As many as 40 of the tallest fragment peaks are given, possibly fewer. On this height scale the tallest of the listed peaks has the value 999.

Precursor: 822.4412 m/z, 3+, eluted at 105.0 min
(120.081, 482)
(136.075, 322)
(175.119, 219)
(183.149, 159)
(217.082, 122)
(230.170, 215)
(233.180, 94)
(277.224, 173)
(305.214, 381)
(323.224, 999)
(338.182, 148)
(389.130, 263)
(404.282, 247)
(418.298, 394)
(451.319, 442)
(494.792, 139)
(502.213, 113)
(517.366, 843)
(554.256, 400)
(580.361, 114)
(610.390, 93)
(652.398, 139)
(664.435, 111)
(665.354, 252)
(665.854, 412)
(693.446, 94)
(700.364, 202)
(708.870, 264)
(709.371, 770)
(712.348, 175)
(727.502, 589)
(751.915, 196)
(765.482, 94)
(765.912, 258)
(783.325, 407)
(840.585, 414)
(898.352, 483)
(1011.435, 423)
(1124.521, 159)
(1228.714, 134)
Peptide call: [+304.2071]-LVPLLDTGDIIIDGGN[+0.9840]SEYR (firm)
Modified residues: a TMTpro tag on the N-terminus and deamidation on N16 | Intensity explained: 48% | Cleavages seen: 12 of 19 | Source protein: 6-phosphogluconate dehydrogenase, decarboxylating (PGD, P52209) | Residues: 88-107 | Species: Homo sapiens
Peak identities: 175.119 [y1], 338.182 [y2], 554.256 [y4], 783.325 [y7], 898.352 [y8], 1011.435 [y9], 1124.521 [y10], 418.298 [b1], 517.366 [b2], 727.502 [b4], 840.585 [b5], 1228.714 [b9], 217.082 [int. DT], 389.130 [int. DTGD], 136.075 [Y immonium], 305.214 [tag ion]

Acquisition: The sample analysed here came from Homo sapiens. The protein sample was treated with trypsin for digestion. Setup: Orbitrap Exploris 480, HCD.